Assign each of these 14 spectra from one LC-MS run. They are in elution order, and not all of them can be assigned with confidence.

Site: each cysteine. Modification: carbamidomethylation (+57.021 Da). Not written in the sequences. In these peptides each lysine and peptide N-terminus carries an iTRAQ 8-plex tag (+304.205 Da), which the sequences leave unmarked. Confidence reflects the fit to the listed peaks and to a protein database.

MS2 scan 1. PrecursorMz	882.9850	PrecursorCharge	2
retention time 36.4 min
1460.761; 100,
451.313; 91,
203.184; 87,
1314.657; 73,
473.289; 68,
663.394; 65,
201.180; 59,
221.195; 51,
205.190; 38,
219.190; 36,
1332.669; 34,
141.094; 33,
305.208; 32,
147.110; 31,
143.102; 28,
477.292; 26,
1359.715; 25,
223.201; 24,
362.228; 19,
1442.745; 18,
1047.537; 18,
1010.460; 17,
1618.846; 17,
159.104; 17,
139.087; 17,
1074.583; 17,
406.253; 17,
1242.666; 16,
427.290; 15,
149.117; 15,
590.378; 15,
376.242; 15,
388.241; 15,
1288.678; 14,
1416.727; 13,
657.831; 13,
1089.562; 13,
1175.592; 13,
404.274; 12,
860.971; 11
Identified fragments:
451.313	y1 +K
1047.537	y7
1175.592	y8 +Q
1288.678	y9 +I
1359.715	y10 +A
406.253	b1 +T
477.292	b2 +A
590.378	b3 +I
1314.657	b10
Matches:
- TAIQAAGYPDK plus a sodium ion in place of a proton (+21.982 Da), site not determined (0.90)

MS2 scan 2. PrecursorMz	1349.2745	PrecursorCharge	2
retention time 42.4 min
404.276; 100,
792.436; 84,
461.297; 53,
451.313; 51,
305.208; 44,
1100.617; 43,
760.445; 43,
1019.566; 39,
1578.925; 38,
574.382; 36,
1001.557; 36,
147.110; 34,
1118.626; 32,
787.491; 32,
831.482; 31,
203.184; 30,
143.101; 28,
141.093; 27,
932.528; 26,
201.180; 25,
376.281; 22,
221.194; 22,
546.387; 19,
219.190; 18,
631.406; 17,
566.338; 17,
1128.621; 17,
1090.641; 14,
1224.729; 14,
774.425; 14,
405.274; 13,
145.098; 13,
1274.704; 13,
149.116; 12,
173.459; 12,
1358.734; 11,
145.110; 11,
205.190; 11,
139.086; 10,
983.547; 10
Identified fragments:
451.313	y1 +K
566.338	y2 +D
792.436	y4 +PE
1224.729	y5 +K
1578.925	y9
404.276	b1 +V
461.297	b2 +G
574.382	b3 +L
631.406	b4 +G
760.445	b5 +E
831.482	b6 +A
932.528	b7 +T
1019.566	b8 +S
1118.626	b9 +V
774.425	y4-H2O
1001.557	b8-H2O
1100.617	b9-H2O
376.281	a1
546.387	a3
787.491	int(PGTVK)
305.208	whole tag
Matches:
- VGLGEATSVPGTVKPEDK via the M+1 peak (0.99)

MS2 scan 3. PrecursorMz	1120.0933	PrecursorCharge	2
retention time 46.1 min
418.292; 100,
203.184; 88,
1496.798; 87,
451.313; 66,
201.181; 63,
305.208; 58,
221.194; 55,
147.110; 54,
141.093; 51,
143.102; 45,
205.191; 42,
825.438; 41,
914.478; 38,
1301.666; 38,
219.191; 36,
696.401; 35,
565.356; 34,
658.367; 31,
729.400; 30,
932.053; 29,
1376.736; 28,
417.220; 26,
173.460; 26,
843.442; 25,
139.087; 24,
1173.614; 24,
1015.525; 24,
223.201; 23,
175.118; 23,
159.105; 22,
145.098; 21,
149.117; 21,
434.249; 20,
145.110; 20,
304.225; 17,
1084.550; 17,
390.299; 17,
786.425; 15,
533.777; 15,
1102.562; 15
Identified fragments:
451.313	y1 +K
565.356	y2 +N
696.401	y3 +M
825.438	y4 +E
418.292	b1 +L
658.367	b3 +EE(-h2o)
729.400	b4 +A
786.425	b5 +G
843.442	b6 +G
914.478	b7 +A
1015.525	b8 +T
1102.562	b9 +S
1173.614	b10 +A
1301.666	b11 +Q
1084.550	b9-H2O
390.299	a1
305.208	whole tag
Matches:
- LEE(-h2o)AGGATSAQIEMNK (0.45)
- LE(-h2o)EAGGATSAQIEMNK (0.45)
Same sequence; the site is what is uncertain.

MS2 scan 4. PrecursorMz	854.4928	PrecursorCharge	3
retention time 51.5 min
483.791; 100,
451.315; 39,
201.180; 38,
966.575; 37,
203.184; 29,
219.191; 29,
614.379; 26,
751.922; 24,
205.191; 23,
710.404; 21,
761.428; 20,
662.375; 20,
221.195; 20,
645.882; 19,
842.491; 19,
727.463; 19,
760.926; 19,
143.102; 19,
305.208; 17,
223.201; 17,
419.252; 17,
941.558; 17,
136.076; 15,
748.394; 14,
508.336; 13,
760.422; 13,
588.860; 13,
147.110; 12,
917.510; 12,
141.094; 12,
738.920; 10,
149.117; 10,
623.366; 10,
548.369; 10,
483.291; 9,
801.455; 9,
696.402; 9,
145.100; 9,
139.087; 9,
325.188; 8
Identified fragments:
451.315	y1 +K
614.379	y2 +Y
727.463	y3 +L
842.491	y4 +D
941.558	y5 +V
419.252	b1 +N
966.575	b3 +KD
483.791	b3++
588.860	b5++ +PL
645.882	b6++ +N
710.404	b7++ +E
760.926	b8++ +T
917.510	b11++ +VVD
751.922	b8-H2O++
801.455	b9-H2O++
325.188	int(PLN)
136.076	imm(Y)
761.428	b8++ isotope
Matches:
- NKDPLNETVVDLYK via the M+1 peak (0.99)

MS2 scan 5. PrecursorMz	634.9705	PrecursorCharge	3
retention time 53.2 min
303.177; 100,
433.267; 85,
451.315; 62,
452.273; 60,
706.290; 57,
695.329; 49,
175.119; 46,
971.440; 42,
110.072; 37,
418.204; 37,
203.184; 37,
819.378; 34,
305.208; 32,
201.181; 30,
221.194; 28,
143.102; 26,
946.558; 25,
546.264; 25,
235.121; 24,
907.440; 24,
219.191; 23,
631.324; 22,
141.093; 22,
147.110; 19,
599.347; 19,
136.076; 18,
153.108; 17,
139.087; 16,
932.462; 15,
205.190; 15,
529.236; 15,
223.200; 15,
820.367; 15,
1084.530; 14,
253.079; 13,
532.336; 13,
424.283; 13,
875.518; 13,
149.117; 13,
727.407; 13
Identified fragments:
175.119	y1 +R
303.177	y3 +GA
418.204	y4 +N(deam)
546.264	y5 +Q
706.290	y6 +C
819.378	y7 +L
932.462	y8 +L
433.267	b1 +Q
695.329	b3 +M(ox)D
971.440	b5 +FE
1084.530	b6 +L
529.236	y5-NH3
907.440	b5-CH4SO
Matches:
- QM(ox)DFELLCQN(deam)GAR (0.99)

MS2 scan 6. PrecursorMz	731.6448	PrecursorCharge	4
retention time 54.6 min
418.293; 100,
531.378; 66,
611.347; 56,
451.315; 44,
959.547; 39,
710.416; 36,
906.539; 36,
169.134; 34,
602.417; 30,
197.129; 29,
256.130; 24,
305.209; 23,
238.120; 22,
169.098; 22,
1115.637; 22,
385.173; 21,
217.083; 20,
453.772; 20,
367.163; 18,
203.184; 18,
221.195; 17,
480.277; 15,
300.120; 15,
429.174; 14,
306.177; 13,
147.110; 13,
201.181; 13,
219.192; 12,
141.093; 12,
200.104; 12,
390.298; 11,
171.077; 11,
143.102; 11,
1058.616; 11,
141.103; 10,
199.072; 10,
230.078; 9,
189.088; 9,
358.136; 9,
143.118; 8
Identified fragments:
451.315	y1 +K
611.347	y2 +C
306.177	y2++
710.416	y3 +V
906.539	y5 +PV
453.772	y5++
418.293	b1 +I
531.378	b2 +I
602.417	b3 +A
959.547	b6 +QND
1058.616	b7 +V
1115.637	b8 +G
390.298	a1
141.103	int(PA-CO)
169.098	int(PA)
169.134	int(PV-CO)
171.077	int(TS-H2O)
189.088	int(TS)
197.129	int(PV)
199.072	int(SE-H2O)
200.104	int(AQ)
217.083	int(SE)
230.078	int(ND)
238.120	int(SPA-H2O)
256.130	int(SPA)
358.136	int(QND)
385.173	int(PASE)
429.174	int(AQND)
Matches:
- IIAQNDVGLSETSPASEPVVCK via the M+1 peak (0.90)

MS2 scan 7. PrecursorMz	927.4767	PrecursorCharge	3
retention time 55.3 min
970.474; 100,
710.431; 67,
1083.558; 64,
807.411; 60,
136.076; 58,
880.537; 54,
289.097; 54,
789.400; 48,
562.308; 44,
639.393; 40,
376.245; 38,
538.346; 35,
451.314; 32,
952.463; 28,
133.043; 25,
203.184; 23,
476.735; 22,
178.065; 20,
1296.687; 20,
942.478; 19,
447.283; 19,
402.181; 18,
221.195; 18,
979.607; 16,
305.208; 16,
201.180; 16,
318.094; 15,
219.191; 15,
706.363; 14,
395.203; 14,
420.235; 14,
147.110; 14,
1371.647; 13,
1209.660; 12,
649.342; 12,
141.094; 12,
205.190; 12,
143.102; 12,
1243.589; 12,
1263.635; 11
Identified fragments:
451.314	y1 +K
538.346	y2 +S
639.393	y3 +T
710.431	y4 +A
880.537	y6 +GI
979.607	y7 +V
1209.660	y9 +N(deam)D
1296.687	y10 +S
376.245	b1 +A
447.283	b2 +A
562.308	b3 +D
649.342	b4 +S
706.363	b5 +G
807.411	b6 +T
970.474	b7 +Y
1083.558	b8 +I
1243.589	b9 +C
1371.647	b10 +Q
789.400	b6-H2O
952.463	b7-H2O
942.478	a7
289.097	int(CQ)
318.094	int(SN(deam)D)
402.181	int(ICQ)
133.043	imm(C(cam))
136.076	imm(Y)
Matches:
- AADSGTYICQLSN(deam)DVGIATSK (0.90)

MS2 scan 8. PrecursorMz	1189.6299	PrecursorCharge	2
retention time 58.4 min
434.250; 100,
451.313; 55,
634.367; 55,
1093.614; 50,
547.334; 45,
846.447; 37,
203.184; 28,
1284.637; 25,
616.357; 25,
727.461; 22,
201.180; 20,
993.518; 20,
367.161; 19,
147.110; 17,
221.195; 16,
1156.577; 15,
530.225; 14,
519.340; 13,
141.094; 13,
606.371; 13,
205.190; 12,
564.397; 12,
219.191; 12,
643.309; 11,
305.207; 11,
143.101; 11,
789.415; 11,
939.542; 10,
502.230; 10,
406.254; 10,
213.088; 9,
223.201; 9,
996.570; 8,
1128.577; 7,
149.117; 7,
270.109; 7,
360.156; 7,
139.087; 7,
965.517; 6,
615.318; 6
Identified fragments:
451.313	y1 +K
564.397	y2 +I
727.461	y3 +Y
939.542	y5 +PD
996.570	y6 +G
1093.614	y7 +P
434.250	b1 +E
547.334	b2 +L
634.367	b3 +S
846.447	b5 +PD
993.518	b6 +F
1156.577	b7 +Y
1284.637	b8 +Q
616.357	b3-H2O
406.254	a1
519.340	a2
606.371	a3
965.517	a6
1128.577	a7
213.088	int(PD)
270.109	int(GPD)
360.156	int(PDF)
367.161	int(PGPD)
530.225	int(PGPDY)
643.309	int(PGPDYI)
Matches:
- ELSPDFYQPGPDYIK via the M+1 peak (0.99)

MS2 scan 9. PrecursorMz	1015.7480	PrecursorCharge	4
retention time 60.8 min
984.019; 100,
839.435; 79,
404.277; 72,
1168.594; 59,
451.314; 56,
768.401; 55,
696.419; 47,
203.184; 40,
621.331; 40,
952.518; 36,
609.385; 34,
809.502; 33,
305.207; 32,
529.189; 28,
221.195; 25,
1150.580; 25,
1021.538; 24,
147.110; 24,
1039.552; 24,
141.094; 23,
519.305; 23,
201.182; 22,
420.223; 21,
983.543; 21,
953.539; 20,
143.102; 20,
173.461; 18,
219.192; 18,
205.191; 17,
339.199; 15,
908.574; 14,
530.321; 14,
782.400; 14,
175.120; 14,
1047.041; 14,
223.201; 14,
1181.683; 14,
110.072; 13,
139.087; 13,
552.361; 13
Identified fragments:
451.314	y1 +K
552.361	y2 +T
609.385	y3 +G
696.419	y4 +S
809.502	y5 +L
908.574	y6 +V
1181.683	y8 +SW
404.277	b1 +V
621.331	b3 +GC
768.401	b4 +F
839.435	b5 +A
952.518	b6 +L
1039.552	b7 +S
1168.594	b8 +E
1021.538	b7-H2O
1150.580	b8-H2O
529.189	int(PGN(deam)GSD)
110.072	imm(H)
Matches:
- VGCFALSEPGN(deam)GSDAGAAATTAQADHDSWVLSGTK via the M+2 peak (0.45)
- VGCFALSEPGNGSDAGAAATTAQADHDSWVLSGTK via the M+3 peak (0.40)
- none of these (0.15)
The extra dalton could be deamidation or an isotope peak.

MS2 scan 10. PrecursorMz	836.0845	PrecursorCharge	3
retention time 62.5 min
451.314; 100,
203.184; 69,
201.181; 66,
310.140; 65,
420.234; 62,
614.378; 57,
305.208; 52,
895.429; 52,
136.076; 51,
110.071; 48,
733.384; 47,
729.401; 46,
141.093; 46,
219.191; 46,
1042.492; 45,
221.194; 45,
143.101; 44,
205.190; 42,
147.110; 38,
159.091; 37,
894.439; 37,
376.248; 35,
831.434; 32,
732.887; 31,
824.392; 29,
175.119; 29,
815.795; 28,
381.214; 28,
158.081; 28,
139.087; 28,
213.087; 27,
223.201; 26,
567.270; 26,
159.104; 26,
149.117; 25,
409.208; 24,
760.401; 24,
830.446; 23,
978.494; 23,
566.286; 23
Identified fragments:
451.314	y1 +K
614.378	y2 +Y
729.401	y3 +D
732.887	y11++
420.234	b1 +N(deam)
567.270	b2 +M(ox)
824.392	b4 +WA
895.429	b5 +A
1042.492	b6 +F
978.494	b6-CH4SO
310.140	int(PPD)
409.208	int(PPDV)
136.076	imm(Y)
159.091	imm(W)
733.384	y11++ isotope
Matches:
- N(deam)M(ox)WAAFPPDVGGNVDYK (0.75)
- none of these (0.25)

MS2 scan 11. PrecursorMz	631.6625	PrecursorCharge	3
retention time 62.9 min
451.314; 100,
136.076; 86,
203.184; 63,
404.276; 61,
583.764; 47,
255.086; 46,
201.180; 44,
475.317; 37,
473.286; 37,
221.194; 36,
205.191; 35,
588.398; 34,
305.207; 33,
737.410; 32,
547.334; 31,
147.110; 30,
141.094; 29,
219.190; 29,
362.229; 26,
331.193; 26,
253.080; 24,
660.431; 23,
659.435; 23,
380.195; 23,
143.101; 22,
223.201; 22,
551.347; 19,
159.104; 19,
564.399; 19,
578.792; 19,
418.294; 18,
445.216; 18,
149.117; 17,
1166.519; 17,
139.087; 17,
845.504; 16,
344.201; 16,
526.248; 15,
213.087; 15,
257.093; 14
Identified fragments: no assignments
Matches: no peptide assigned

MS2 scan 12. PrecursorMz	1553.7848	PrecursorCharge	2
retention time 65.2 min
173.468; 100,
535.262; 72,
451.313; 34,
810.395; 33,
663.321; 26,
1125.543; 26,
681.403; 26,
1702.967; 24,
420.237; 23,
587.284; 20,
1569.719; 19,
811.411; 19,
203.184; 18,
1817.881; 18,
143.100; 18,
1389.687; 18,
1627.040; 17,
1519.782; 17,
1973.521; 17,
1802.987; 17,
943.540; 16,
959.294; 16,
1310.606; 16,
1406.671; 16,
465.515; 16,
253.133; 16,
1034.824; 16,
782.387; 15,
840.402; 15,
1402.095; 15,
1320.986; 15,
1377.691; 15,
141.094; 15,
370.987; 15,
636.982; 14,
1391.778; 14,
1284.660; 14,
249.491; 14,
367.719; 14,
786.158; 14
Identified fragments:
451.313	y1 +K
681.403	y3 +TE
420.237	b1 +D
535.262	b2 +D
663.321	b3 +Q
810.395	b4 +F
1310.606	b9
1406.671	b10-NH3
Matches:
- DDQFLSDGQLLPDNFIAACTEK via the M+1 peak (0.85)
- none of these (0.15)

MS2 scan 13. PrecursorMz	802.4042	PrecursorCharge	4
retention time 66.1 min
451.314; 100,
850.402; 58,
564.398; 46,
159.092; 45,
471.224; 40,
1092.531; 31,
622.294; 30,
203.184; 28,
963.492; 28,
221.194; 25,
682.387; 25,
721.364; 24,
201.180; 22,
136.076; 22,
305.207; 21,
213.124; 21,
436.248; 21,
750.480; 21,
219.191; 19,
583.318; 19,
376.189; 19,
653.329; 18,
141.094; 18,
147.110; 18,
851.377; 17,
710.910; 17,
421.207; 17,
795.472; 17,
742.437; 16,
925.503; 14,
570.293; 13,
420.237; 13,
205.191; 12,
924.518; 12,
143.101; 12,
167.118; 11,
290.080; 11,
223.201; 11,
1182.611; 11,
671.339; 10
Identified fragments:
451.314	y1 +K
564.398	y2 +L
750.480	y3 +W
710.910	y9++
420.237	b1 +D
622.294	b3 +SD
721.364	b4 +V
850.402	b5 +E
963.492	b6 +L
1092.531	b7 +E
290.080	int(EC)
471.224	int(PPFE)
570.293	int(PPFEV)
671.339	int(PPFEVT)
159.092	imm(W)
Matches:
- DSDVELECEVM(ox)GTPPFEVTWLK via the M+1 peak (0.80)
- DSDVELECEVMGTP(ox)PFEVTWLK via the M+1 peak (0.05)
- DSDVELECEVMGTPP(ox)FEVTWLK via the M+1 peak (0.05)
Same sequence; the site is what is uncertain.

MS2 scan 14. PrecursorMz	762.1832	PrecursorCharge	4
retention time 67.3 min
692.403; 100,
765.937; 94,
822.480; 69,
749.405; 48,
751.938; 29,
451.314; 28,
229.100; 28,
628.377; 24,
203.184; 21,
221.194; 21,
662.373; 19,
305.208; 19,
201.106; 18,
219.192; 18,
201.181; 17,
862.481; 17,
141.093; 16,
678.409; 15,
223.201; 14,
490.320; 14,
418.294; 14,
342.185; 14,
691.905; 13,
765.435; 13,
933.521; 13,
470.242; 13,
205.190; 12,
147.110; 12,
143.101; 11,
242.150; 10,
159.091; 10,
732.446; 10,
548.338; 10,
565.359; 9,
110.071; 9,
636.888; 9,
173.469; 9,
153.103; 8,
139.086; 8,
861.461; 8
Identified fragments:
451.314	y1 +K
565.359	y2 +N
662.373	y3 +N(-nh3)
749.405	y4 +S
862.481	y5 +I
933.521	y6 +A
490.320	b3++ +KIE
628.377	b5++ +FE
692.403	b6++ +Q
765.937	b7++ +F
822.480	b8++ +L
201.106	int(PM-CO)
229.100	int(PM)
242.150	int(LQ)
342.185	int(LPM)
470.242	int(PMLQ)
305.208	whole tag
Matches:
- KIEFEQFLPMLQAISN(-nh3)NK (0.65)
- KIEFEQFLPMLQAISNN(-nh3)K (0.10)
- none of these (0.25)
Same sequence; the site is what is uncertain.

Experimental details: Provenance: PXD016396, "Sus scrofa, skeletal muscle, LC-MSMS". In terms of species, the sample is from Sus scrofa domesticus. Muscle lysed in SDS/urea buffer with PMSF, reduced with TCEP, alkylated with iodoacetamide, trypsin digested, iTRAQ 8-plex labelled, pooled and fractionated; nano-LC-MS/MS on an Orbitrap instrument. Sample conditions: run type: fraction series; strain: Duroc x Landrace x Large White crossbred; material: longissimus dorsi skeletal muscle; multiplexed diets: control (1.31% lysine), lysine deficiency (0.83% lysine), lysine rescue, pooled reference; fraction: 12. Digestion protease: trypsin. The instrument was Orbitrap Fusion, and the fragmentation method was HCD.